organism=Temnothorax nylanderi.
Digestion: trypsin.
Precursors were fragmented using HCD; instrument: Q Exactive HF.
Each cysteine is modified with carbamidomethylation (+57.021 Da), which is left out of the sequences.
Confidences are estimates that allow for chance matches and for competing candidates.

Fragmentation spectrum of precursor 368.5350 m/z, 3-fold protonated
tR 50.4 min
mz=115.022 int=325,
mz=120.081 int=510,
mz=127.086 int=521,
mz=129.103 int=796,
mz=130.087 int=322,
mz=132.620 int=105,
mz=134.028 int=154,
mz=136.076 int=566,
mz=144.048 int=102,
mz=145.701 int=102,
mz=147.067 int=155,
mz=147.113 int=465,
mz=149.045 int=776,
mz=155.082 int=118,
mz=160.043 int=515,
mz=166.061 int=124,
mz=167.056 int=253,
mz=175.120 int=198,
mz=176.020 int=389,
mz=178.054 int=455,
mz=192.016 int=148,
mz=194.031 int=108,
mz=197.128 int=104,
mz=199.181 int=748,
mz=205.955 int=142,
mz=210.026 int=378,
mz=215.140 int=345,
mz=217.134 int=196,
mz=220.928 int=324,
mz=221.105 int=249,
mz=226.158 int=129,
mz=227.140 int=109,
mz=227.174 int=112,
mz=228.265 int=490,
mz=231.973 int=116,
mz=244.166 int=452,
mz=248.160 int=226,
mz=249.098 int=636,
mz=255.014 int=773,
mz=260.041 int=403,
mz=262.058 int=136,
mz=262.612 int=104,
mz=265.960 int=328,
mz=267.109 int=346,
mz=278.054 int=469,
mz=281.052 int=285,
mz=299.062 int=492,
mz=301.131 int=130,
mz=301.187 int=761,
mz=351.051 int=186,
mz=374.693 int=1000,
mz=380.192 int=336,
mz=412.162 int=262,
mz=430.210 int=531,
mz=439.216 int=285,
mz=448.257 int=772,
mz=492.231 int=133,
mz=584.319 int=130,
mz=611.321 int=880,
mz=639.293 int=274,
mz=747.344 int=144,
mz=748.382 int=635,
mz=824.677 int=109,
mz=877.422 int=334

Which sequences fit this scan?
LIEHYFGPK
Reliability: secure, 99%

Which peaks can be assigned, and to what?
147.113 = y1, 244.166 = y2, 301.187 = y3, 448.257 = y4, 611.321 = y5, 748.382 = y6, 374.693 = y6^2, 877.422 = y7, 439.216 = y7^2, 227.174 = b2, 129.103 = y1-H2O, 130.087 = y1-NH3, 226.158 = y2-H2O, 227.140 = y2-NH3, 430.210 = y7-H2O^2, 199.181 = a2, 380.192 = int(IEH), 120.081 = immonium F, 136.076 = immonium Y

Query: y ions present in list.
y1, y2, y3, y4, y5, y6 and y7.

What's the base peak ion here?
Identity of m/z 374.693: y6^2 - the last 6 residues (HYFGPK), charge 2+.